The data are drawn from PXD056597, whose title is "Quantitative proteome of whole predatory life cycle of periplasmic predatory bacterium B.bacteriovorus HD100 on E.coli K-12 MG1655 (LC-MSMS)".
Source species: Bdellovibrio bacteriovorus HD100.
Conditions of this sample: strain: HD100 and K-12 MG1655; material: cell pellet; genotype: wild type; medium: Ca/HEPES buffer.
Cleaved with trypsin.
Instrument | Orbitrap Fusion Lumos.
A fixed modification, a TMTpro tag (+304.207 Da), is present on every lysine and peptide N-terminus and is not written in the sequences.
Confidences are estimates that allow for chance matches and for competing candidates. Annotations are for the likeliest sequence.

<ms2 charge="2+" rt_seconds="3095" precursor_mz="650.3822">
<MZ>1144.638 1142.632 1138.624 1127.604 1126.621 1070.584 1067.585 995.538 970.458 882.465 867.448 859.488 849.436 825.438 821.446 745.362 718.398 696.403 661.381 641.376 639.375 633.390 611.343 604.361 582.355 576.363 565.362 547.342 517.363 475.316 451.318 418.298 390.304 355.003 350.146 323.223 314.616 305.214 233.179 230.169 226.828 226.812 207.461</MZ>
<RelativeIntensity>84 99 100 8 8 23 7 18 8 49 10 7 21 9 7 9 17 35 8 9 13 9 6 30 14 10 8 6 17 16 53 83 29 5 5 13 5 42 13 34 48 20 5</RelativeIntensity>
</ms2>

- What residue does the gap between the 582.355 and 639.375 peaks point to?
  The observed gap, 57.020, agrees with the residue mass of glycine (G), 57.021.

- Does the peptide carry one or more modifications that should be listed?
  None.

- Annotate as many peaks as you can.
  y1 +K at 451.318; y2 +M at 582.355; y3 +G at 639.375; y4 +G at 696.403; y5 +E at 825.438; y6 +G at 882.465; b1 +L at 418.298; b2 +G at 475.316; b3 +E at 604.361; b4 +G at 661.381; b5 +G at 718.398; b6 +M at 849.436; a1 at 390.304; a3 at 576.363; a6 at 821.446; p-18^2 at 641.376; intact tag at 305.214

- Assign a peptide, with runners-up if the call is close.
  LGEGGMK (confidence 99%)

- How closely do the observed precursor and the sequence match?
  Error in ppm: -1.2 (calculated m/z 650.3830).

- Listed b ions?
  b1, b2, b3, b4, b5 and b6.

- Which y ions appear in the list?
  y1, y2, y3, y4, y5 and y6.

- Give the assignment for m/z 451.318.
  m/z 451.318 represents y1, namely the last residue (K), charge 1+.